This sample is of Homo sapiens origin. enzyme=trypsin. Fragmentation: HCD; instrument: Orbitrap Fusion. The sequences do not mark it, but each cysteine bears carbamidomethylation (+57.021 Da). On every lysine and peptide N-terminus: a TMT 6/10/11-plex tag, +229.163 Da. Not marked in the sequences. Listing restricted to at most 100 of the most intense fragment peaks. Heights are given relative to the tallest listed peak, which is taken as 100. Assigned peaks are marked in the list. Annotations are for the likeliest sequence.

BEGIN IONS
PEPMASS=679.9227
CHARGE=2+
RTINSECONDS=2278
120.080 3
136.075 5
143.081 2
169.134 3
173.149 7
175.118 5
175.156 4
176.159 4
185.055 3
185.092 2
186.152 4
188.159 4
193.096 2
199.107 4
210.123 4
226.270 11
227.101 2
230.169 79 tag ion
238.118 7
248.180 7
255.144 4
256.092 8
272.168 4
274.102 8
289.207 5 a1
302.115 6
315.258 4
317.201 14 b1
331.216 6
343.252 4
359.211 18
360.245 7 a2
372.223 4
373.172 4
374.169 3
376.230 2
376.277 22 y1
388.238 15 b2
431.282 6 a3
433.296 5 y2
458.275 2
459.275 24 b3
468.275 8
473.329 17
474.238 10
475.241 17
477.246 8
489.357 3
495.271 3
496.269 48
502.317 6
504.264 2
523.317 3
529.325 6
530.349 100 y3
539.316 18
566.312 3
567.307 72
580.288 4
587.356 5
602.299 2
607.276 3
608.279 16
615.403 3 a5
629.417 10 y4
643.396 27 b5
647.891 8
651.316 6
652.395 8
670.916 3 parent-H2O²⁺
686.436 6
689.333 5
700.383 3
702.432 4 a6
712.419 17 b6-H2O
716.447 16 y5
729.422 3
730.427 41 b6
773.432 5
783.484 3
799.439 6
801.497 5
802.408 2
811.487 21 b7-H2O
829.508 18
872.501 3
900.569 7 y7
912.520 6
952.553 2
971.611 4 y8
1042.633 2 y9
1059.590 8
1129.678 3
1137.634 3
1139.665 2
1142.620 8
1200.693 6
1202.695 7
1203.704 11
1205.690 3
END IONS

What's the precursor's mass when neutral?
The value is 1357.831 Da, the product of (m/z − 1.00728) and 2.

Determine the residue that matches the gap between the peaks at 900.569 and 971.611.
The gap equals 71.042 and corresponds to alanine (A), which has a residue mass of 71.037.

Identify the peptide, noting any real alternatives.
SAAALSVPGK
Assignment confidence: 99%

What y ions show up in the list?
y1, y2, y3, y4, y5, y7, y8 and y9.

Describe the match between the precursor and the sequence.
-1.9 ppm, based on a calculated m/z of 679.9240.

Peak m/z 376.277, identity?
The peak at m/z 376.277 belongs to y1, i.e. the last residue (K), charge 1+.